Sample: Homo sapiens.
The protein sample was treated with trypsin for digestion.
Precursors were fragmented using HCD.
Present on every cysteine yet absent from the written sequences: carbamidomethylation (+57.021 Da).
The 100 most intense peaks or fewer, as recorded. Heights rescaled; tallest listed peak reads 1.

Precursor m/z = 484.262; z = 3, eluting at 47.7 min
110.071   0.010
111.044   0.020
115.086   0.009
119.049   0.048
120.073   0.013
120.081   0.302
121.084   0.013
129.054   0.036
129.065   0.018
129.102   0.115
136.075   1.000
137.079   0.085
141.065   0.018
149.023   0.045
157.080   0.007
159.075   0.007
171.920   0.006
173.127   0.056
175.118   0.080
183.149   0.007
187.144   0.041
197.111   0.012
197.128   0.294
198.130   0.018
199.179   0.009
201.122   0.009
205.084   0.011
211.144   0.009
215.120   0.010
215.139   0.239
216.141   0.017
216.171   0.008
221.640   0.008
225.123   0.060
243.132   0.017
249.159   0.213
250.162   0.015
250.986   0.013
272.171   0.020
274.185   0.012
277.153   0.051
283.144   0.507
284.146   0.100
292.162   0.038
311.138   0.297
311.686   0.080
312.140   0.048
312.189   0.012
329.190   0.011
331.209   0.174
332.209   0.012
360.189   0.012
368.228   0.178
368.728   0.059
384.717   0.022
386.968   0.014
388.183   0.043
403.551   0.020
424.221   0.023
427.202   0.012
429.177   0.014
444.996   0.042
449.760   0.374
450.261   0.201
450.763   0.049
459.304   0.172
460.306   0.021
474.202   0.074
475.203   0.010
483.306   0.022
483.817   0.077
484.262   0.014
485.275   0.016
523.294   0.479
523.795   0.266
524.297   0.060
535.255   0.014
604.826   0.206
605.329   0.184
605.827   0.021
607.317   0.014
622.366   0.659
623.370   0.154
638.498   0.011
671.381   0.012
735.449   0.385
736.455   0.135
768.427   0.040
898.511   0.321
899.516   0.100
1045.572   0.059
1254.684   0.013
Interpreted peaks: 120.081 -> immonium F; 121.084 -> immonium F 13C; 136.075 -> immonium Y; 137.079 -> immonium Y 13C; 175.118 -> y1; 215.139 -> a2; 216.141 -> a2 13C; 221.640 -> y4-17(2+); 225.123 -> b2-18; 243.132 -> b2; 249.159 -> int(LY-28); 250.162 -> int(LY-28) 13C; 274.185 -> y2; 277.153 -> int(LY); 283.144 -> int(YF-28); 284.146 -> int(YF-28) 13C; 292.162 -> int(YK); 311.138 -> int(YF); 311.686 -> y5(2+); 312.140 -> int(YF) 13C; 312.189 -> y5(2+) 13C; 331.209 -> y3; 332.209 -> y3 13C; 368.228 -> y6(2+); 368.728 -> y6(2+) 13C; 388.183 -> b3-18; 403.551 -> y9(3+); 424.221 -> int(LYF); 449.760 -> y7(2+); 450.261 -> y7(2+) 13C; 450.763 -> y7(2+) 13C2; 459.304 -> y4; 460.306 -> y4 13C; 474.202 -> int(YFY); 475.203 -> int(YFY) 13C; 484.262 -> precursor(3+); 523.294 -> y8(2+); 523.795 -> y8(2+) 13C; 524.297 -> y8(2+) 13C2; 535.255 -> b4-18; 604.826 -> y9(2+); 605.329 -> y9(2+) 13C; 605.827 -> y9(2+) 13C2; 622.366 -> y5; 623.370 -> y5 13C; 735.449 -> y6; 736.455 -> y6 13C; 898.511 -> y7; 899.516 -> y7 13C; 1045.572 -> y8
Rank 1: ELYFYIYKGVR 0.99
Modifications: none | Explained intensity: 86% | Backbone bonds with an ion: 9 of 10 | Source protein: WD repeat-containing protein 20 (WDR20, Q8TBZ3) | Location: 72-82 | Measured neutral mass: 1449.764 Da | Residues the ladder does not order: E1-L2